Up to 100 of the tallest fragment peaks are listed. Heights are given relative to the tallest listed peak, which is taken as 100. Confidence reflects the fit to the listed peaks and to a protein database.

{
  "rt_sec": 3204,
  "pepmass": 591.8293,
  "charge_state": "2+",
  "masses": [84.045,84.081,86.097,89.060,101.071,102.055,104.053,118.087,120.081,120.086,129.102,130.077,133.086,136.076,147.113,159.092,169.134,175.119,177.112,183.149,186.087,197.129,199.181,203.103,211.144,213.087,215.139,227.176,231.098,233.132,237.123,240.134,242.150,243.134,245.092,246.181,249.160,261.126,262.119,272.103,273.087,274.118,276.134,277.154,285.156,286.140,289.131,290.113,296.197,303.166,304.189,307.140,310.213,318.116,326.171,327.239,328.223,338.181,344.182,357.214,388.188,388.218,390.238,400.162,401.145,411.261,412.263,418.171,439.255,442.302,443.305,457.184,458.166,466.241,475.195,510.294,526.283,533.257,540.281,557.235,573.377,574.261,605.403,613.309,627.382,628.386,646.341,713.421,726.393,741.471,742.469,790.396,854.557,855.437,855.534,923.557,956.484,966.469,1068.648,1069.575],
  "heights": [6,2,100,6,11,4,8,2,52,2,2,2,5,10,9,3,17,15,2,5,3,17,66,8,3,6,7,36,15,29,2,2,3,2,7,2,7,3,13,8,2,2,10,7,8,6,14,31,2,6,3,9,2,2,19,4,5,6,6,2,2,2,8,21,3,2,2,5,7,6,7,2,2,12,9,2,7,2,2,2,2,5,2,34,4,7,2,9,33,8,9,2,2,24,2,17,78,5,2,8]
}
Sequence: LLTELFQYR
Confidence: 0.99
Modifications: none; Elemental formula: C56H87N13O15; Calculated monoisotopic mass: 1181.6445 Da; Bond coverage: 8 of 8; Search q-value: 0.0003; From protein: Putative gluconeogenesis factor (sll0154, Q55575); Protein positions: 213-221; Taxon: Synechocystis sp.; Neutral mass: 1181.644 Da
Peak identities:
y1 +R 175.119
y2 +Y 338.181
y3 +Q 466.241
y4 +F 613.309
y5 +L 726.393
y6 +E 855.437
y7 +T 956.484
y8 +L 1069.575
b2 +LL 227.176
b3 +T 328.223
y8-H2O^2+ 526.283
b3-H2O 310.213
b4-H2O 439.255
a2 199.181
LT-H2O internal 197.129
TE-CO internal 203.103
TE-H2O internal 213.087
LT internal 215.139
TE internal 231.098
EL internal 243.134
FQ internal 276.134
LTE-H2O internal 326.171
LTE internal 344.182
Imm-E-H2O 84.045
Imm-L/I 86.097
Imm-Q 101.071
Imm-E 102.055
Imm-F 120.081
Imm-Y 136.076

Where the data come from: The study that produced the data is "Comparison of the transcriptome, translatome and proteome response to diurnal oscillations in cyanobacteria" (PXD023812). The analysed material came from Synechocystis sp. PCC 6803 substr. GT-I. Sample conditions: strain: PCC 6803 substrain GT-I; material: cells; medium: BG-11; setting: turbidostat photobioreactor, artificial day-night light regime, 7% CO2. Protease: trypsin. Mass spectrometer Q Exactive HF, fragmentation HCD.